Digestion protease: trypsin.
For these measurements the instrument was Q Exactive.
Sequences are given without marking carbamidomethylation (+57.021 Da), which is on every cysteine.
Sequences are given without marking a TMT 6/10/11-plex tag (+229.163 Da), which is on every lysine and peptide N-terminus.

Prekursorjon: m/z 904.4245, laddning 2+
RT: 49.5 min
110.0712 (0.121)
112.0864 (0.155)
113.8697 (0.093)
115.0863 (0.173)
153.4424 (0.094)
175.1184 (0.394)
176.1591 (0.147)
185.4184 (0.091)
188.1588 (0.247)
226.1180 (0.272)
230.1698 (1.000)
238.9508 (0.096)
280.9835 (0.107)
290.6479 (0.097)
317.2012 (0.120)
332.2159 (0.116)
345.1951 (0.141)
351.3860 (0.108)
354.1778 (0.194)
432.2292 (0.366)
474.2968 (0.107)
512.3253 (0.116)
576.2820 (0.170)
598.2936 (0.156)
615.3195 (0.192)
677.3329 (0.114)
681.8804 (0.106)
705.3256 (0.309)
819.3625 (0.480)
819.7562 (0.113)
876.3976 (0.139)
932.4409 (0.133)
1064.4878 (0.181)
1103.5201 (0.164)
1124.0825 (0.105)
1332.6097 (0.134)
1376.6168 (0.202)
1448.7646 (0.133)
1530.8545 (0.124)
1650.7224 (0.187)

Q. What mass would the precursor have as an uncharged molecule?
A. 1806.834 Da [(m/z − 1.00728) × 2].

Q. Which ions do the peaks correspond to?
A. [(175.1184, "y1 +R"), (615.3195, "y5"), (876.3976, "y7 +CT"), (1103.5201, "y9 +NL"), (1376.6168, "y12 +GSE"), (317.2012, "b1 +S"), (432.2292, "b2 +D"), (576.2820, "b4 +GS"), (705.3256, "b5 +E"), (819.3625, "b6 +N"), (932.4409, "b7 +L"), (598.2936, "y5-NH3"), (677.3329, "a5"), (354.1778, "int(PQQ)"), (112.0864, "immonium R-NH3"), (230.1698, "cleaved tag")]

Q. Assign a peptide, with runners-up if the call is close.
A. SDGSENLCTPQQSR (confident, 99%)

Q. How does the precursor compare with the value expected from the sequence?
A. Since the calculated m/z is 904.4257, the error works out to -1.4 ppm.

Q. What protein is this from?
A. Pericentriolar material 1 protein (PCM1, Q15154), residues 869 to 882.

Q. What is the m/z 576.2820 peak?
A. The peak at m/z 576.2820 is the ion b4, which here means the first 4 residues (SDGS), charge 1+.